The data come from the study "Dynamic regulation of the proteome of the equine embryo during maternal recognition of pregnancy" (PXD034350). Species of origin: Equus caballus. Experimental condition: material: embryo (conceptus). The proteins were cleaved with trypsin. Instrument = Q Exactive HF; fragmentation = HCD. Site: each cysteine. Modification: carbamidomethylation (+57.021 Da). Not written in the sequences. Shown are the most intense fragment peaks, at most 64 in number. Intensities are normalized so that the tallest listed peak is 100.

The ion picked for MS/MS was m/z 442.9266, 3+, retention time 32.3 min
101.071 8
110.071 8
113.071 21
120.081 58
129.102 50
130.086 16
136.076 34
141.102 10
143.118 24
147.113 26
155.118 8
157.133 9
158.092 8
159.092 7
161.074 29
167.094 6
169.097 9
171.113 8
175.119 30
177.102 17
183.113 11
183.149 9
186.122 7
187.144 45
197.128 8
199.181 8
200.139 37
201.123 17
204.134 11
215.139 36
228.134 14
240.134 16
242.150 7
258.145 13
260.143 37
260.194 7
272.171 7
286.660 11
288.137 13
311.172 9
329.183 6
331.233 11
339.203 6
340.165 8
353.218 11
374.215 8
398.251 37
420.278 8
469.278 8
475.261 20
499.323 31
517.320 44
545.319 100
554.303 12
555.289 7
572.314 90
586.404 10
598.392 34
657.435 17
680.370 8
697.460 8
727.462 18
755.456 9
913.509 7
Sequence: RLQFPLPTAQR (confidence 99%)
PTMs: none
Molecular formula: C60H99N19O15
Intensity explained: 37%
Bonds covered: 6 of 10
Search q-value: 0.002
Peak annotations:
101.07 imm Q
120.08 imm F
158.09 y1-NH3
175.12 y1
286.66 y5++
374.22 y3
398.25 b3
475.26 y4
517.32 a4
545.32 b4
554.30 y5-H2O
555.29 y5-NH3
572.31 y5
727.46 a6
755.46 b6